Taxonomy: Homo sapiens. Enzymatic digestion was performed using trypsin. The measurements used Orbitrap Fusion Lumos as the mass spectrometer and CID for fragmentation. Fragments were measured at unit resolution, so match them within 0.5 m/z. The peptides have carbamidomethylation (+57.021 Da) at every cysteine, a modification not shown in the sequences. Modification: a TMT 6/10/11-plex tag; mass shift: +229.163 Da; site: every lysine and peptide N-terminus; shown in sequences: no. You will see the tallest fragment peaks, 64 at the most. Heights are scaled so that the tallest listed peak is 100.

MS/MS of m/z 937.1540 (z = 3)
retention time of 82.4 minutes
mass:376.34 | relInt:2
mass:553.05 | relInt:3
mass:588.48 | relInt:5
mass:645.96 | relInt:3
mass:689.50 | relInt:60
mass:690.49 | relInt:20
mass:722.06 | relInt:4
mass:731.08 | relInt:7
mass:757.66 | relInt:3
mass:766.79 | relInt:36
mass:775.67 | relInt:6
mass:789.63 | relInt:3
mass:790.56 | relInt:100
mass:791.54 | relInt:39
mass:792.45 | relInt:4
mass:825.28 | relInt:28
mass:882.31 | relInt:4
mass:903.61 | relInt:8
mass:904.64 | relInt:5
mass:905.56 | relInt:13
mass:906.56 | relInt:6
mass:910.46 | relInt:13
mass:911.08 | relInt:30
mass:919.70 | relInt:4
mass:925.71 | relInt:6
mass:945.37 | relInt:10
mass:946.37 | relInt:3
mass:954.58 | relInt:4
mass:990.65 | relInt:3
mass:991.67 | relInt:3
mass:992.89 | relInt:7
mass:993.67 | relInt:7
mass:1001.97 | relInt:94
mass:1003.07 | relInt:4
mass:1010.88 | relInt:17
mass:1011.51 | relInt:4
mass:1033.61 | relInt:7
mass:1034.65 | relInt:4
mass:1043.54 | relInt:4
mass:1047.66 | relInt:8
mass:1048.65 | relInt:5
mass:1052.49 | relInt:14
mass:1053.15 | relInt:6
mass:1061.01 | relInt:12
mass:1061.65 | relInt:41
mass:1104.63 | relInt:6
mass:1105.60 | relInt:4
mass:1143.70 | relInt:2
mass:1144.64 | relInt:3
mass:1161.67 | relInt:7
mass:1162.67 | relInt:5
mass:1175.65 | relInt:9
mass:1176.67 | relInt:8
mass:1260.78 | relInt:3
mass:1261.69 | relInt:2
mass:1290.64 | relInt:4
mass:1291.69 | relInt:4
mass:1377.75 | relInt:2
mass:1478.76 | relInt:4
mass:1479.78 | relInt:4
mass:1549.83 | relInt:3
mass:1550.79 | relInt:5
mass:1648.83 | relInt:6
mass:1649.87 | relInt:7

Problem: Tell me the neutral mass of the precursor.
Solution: The m/z less the proton mass (1.00728), all multiplied by 3, is 2808.440 Da.

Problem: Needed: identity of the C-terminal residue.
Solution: Residue: lysine (K).

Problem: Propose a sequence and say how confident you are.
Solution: ETGSTSIQAADSTAVNGSITPTDK
Reliability: almost certain, 99%

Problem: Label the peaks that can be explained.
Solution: y1 at 376.34, y4 at 689.50, y4 M+1 at 690.49, b14-18^2 at 766.79, b14^2 at 775.67, y5 at 790.56, y5 M+1 at 791.54, b15^2 at 825.28, y6 at 903.61, y6 M+1 at 904.64, b7 at 905.56, b7 M+1 at 906.56, b17^2 at 910.46, y7 at 990.65, b19-18^2 at 1001.97, b19^2 at 1010.88, b8 at 1033.61, b8 M+1 at 1034.65, y8 at 1047.66, y8 M+1 at 1048.65, y19^2 at 1053.15, b20^2 at 1061.01, b9 at 1104.63, b9 M+1 at 1105.60, y9-18 at 1143.70, y9-17 at 1144.64, y9 at 1161.67, y9 M+1 at 1162.67, b10 or y22^2 at 1175.65, y10 at 1260.78, y10 M+1 at 1261.69, b11 at 1290.64, b11 M+1 at 1291.69, b12 at 1377.75, b13 at 1478.76, b13 M+1 at 1479.78, b14 at 1549.83, b15 at 1648.83

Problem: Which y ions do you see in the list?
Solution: y1, y4, y5, y6, y7, y8, y9, y10 and y19.